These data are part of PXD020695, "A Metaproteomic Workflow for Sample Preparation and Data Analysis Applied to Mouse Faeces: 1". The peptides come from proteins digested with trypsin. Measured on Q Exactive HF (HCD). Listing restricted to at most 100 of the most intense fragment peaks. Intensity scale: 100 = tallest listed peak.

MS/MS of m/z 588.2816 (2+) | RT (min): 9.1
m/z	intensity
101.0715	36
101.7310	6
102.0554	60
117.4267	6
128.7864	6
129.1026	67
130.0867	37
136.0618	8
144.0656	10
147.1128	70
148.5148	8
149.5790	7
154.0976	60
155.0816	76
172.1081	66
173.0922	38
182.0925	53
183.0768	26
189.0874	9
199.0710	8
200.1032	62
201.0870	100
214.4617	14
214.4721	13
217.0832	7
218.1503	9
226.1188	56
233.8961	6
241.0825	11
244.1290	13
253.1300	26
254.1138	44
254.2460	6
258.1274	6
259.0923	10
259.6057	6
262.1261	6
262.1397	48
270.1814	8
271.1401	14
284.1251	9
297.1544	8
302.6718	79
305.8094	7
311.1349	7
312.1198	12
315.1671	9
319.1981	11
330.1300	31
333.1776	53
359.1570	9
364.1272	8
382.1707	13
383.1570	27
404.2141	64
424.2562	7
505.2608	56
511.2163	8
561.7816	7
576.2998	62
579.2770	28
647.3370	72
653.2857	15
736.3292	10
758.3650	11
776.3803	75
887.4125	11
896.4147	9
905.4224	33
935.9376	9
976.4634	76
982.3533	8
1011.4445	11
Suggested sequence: QAAEEAATAADK (confident, 99%)
Modifications: none; Calculated monoisotopic mass: 1174.5466 Da; Mass error: +1.7 ppm; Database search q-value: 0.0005; Observed mass: 1174.549 Da; Order not shown by the fragments: Q1-A2
Annotation: 101.0715 = a1 | 102.0554 = imm(E) | 129.1026 = y1-H2O | 130.0867 = y1-NH3 | 147.1128 = y1 | 155.0816 = AT-H2O internal | 172.1081 = a2 | 173.0922 = AT internal | 182.0925 = b2-H2O | 183.0768 = b2-NH3 | 200.1032 = b2 | 201.0870 = AE internal | 241.0825 = EE-H2O internal | 244.1290 = y2-H2O | 253.1300 = b3-H2O | 254.1138 = b3-NH3 | 259.0923 = EE internal | 262.1397 = y2 | 271.1401 = b3 | 312.1198 = AEE-H2O internal | 315.1671 = y3-H2O | 330.1300 = AEE internal | 333.1776 = y3 | 359.1570 = TAAD internal | 382.1707 = b4-H2O | 383.1570 = b4-NH3 | 404.2141 = y4 | 505.2608 = y5 | 511.2163 = b5-H2O | 576.2998 = y6 | 579.2770 = precursor-H2O++ | 647.3370 = y7 | 653.2857 = b7-H2O | 758.3650 = y8-H2O | 776.3803 = y8 | 887.4125 = y9-H2O | 896.4147 = b10-H2O | 905.4224 = y9 | 976.4634 = y10 | 1011.4445 = b11-H2O